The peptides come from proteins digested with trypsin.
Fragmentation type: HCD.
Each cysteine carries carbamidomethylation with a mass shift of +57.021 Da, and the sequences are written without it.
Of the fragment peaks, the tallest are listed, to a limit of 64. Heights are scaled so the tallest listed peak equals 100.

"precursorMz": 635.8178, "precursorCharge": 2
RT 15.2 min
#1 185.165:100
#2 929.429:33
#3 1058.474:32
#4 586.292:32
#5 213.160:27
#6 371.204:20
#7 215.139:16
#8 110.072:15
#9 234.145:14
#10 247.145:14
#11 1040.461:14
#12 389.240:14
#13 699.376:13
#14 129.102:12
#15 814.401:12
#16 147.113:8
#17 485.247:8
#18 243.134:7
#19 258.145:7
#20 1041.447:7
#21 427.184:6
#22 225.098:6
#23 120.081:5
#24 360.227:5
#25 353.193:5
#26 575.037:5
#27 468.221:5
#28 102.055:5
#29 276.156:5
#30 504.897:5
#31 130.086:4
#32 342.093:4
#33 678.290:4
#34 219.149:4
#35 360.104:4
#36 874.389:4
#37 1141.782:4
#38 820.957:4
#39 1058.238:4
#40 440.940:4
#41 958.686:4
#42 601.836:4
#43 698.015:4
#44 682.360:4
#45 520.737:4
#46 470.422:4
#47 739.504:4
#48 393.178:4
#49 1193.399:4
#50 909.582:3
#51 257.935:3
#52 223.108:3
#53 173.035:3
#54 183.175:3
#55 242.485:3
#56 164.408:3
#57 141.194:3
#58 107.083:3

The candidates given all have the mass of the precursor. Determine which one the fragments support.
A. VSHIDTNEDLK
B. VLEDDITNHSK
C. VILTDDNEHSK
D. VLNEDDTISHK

B
Matched b and y ions per candidate: 2 for A, 10 for B, 6 for C and 5 for D.

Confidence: confident
Explained peaks: 147.11 = y1, 234.15 = y2, 371.20 = y3, 485.25 = y4, 586.29 = y5, 699.38 = y6, 814.40 = y7, 929.43 = y8, 1058.47 = y9, 213.16 = b2, 129.10 = y1-H2O, 130.09 = y1-NH3, 353.19 = y3-H2O, 468.22 = y4-NH3, 682.36 = y6-NH3, 1040.46 = y9-H2O, 1041.45 = y9-NH3, 520.74 = y9-H2O^2, 185.17 = a2, 215.14 = int(IT), 225.10 = int(HS), 243.13 = int(LE), 342.09 = int(EDD-H2O), 360.10 = int(EDD), 102.06 = imm(E), 110.07 = imm(H)